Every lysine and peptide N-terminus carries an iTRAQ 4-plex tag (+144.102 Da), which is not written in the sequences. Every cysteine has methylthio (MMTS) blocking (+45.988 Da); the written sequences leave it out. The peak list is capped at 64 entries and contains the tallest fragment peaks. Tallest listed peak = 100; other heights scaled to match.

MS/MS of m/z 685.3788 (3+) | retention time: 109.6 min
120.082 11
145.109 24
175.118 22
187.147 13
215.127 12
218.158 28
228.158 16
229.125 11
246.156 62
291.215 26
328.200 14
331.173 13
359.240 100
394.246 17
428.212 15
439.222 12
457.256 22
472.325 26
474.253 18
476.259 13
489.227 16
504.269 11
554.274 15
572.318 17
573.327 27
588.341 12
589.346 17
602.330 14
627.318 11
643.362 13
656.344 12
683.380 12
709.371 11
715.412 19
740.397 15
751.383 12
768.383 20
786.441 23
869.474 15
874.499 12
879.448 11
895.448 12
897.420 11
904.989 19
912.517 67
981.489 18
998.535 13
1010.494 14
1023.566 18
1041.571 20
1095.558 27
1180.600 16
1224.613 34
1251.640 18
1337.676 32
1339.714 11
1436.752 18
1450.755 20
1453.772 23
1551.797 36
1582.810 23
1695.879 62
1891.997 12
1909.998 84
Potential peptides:
1. TILENAAREPEIVDLAR (secure, 99%)
Modified residues: only the fixed ones
Theoretical neutral mass: 2053.1290 Da
Precursor error: -7.0 ppm
Bond coverage: 12 of 16
Protein: UDP-N-acetylglucosamine 1-carboxyvinyltransferase (murA, B5EQE5)
Position in protein: 181-197
Taxon: Acidithiobacillus ferrooxidans
Order not fixed by the main ion series: A7-R8, P10-I12, V13-D14
Assignments: b2+ (359.240) | y8+ (912.517) | b14+ (1695.879) | b1+ (246.156) | a1+ (218.158) | y5+ (573.327) | b3+ (472.325) | intact tag (145.109) | y14+ (1582.810) | y13+ (1453.772) | b6+ (786.441) | y1+ (175.118) | y9+ (1041.571) | b15++ (904.989) | b5+ (715.412) | y13-NH3+ (1436.752) | y9-H2O+ (1023.566) | int(LENA) (428.212) | y12+ (1339.714) | y4-NH3++ (229.125)

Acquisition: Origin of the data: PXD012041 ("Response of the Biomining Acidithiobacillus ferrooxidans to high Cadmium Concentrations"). Taxon: Acidithiobacillus ferrooxidans ATCC 53993. Conditions of this sample: strain: ATCC 53993; material: cells; itraq mix: control (114), adapted to 100 mM CdSO4 (115), 60 min shock in 75 mM CdSO4 (116). Peptides were produced with trypsin as the protease. MS instrument: TripleTOF 5600.